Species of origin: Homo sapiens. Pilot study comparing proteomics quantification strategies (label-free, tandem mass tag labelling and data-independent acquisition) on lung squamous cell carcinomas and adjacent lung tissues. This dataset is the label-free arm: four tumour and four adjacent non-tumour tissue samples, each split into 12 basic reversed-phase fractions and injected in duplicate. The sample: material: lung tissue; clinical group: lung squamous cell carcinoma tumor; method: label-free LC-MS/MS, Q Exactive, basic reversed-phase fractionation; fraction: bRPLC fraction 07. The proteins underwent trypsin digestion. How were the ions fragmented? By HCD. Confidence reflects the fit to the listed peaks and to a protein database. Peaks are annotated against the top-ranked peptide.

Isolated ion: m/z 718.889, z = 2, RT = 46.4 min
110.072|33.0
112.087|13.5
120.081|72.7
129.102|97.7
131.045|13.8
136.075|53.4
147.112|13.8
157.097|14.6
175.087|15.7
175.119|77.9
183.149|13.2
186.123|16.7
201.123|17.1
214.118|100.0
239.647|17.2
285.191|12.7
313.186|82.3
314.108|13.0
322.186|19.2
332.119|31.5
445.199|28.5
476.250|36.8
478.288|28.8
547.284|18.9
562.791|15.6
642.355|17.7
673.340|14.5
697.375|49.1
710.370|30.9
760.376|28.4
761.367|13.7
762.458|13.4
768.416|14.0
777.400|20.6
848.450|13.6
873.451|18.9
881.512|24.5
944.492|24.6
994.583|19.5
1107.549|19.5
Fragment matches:
175.119 y1 +R
322.186 y2 +F
478.288 y3 +R
777.400 y6 +SPD
562.791 y9^2+ +YAI
214.118 b2 +[+43.0058]-GI
313.186 b3 +V
476.250 b4 +Y
547.284 b5 +A
673.340 y5-NH3
760.376 y6-NH3
873.451 y7-NH3
944.492 y8-NH3
1107.549 y9-NH3
642.355 b6-H2O
186.123 a2
285.191 a3
710.370 prec-NH3^2+
201.123 internal-IS
112.087 immonium R-NH3
120.081 immonium F
136.075 immonium Y
Best candidate: [+43.0058]-GIVYAISPDRFR
P(correct): 99%
Chemical formula: C65H101N19O18
Matched intensity: 63%
Backbone bonds with an ion: 8 of 11
Source protein: Serine/threonine-protein kinase DCLK1 (DCLK1, O15075)
Organism: Homo sapiens
Order taken from the database: G1-I2, S7-D9